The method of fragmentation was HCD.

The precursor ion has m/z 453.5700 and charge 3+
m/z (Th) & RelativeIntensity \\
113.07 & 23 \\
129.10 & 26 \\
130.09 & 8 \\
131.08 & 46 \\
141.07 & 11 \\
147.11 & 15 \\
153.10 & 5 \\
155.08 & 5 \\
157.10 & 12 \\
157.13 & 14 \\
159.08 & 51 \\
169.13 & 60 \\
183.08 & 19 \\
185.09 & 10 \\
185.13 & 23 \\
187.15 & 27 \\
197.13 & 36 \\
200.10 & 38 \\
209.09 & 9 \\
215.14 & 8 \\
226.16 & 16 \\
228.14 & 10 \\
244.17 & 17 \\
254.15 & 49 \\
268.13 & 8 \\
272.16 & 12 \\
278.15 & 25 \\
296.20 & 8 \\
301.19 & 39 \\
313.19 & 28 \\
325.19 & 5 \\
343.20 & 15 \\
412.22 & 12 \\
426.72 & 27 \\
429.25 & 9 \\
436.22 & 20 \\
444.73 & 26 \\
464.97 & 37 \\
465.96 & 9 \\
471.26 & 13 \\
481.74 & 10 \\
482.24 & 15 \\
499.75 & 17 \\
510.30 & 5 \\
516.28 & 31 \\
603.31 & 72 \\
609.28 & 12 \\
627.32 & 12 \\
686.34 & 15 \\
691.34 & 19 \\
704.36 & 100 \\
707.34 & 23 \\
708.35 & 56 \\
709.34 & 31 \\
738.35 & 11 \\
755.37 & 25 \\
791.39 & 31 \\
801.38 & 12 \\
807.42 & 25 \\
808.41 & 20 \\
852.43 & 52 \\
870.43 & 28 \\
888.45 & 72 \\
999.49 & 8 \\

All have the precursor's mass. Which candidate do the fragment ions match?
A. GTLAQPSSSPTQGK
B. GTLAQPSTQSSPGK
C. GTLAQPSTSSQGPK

GTLAQPSTSSQGPK, choice C. Per candidate, the matched b and y ions number 9 for A, 11 for B and 14 for C.

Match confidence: 0.99
Ions assigned:
147.11 y1
244.17 y2
301.19 y3
429.25 y4
516.28 y5
603.31 y6
704.36 y7
791.39 y8
888.45 y9
444.73 y9 2+
159.08 b2
272.16 b3
343.20 b4
471.26 b5
129.10 y1-H2O
130.09 y1-NH3
226.16 y2-H2O
412.22 y4-NH3
870.43 y9-H2O
499.75 y10-H2O 2+
141.07 b2-H2O
254.15 b3-H2O
325.19 b4-H2O
131.08 a2
155.08 int(GP)
157.10 int(PS-CO)
157.13 int(LA-CO)
185.09 int(PS)
185.13 int(LA)
187.15 int(TL-CO)
197.13 int(TL-H2O)
200.10 int(AQ)
215.14 int(TL)
313.19 int(LAQ)